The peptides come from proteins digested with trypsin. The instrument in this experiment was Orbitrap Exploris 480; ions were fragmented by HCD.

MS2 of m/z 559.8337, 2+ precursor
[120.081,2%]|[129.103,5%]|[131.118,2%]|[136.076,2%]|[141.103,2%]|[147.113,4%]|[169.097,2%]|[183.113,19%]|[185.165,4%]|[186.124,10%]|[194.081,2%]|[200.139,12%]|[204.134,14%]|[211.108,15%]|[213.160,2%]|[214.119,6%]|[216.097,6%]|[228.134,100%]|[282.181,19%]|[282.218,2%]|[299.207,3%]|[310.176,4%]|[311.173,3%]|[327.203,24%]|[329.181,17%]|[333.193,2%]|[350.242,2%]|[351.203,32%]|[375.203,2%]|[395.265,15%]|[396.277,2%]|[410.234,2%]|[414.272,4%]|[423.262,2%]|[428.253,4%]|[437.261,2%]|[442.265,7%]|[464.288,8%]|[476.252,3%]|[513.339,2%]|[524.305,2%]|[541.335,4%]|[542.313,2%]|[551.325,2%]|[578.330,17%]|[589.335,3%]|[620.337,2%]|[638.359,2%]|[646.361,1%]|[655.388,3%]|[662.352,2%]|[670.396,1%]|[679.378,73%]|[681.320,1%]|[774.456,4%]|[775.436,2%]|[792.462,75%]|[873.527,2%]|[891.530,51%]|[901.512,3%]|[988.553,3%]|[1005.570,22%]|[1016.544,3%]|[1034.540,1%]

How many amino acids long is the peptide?
Residues: 10.

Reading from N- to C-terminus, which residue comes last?
K (lysine).

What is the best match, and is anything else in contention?
LNVLTNIFGK (prob. 0.99)

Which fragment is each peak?
147.113: y1
204.134: y2
351.203: y3
464.288: y4
578.330: y5
679.378: y6
792.462: y7
891.530: y8
1005.570: y9
228.134: b2
327.203: b3
541.335: b5
129.103: y1-H2O
186.124: y2-H2O
333.193: y3-H2O
662.352: y6-NH3
774.456: y7-H2O
775.436: y7-NH3
873.527: y8-H2O
437.261: y8-H2O 2+
988.553: y9-NH3
211.108: b2-NH3
310.176: b3-NH3
423.262: b4-NH3
524.305: b5-NH3
200.139: a2
299.207: a3
513.339: a5
551.325: parent-NH3 2+
185.165: int(VL-CO)
213.160: int(VL)
214.119: int(NV)
216.097: int(TN)
311.173: int(LTN-H2O)
329.181: int(LTN)
375.203: int(NIF)
428.253: int(NVLT)
442.265: int(LTNI)
476.252: int(TNIF)
120.081: imm(F)

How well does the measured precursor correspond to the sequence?
Calc. m/z 559.8320, error +2.9 ppm.

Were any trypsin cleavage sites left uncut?
None were missed.

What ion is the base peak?
The ion b2 gives the peak at m/z 228.134; it corresponds to the first 2 residues (LN), charge 1+.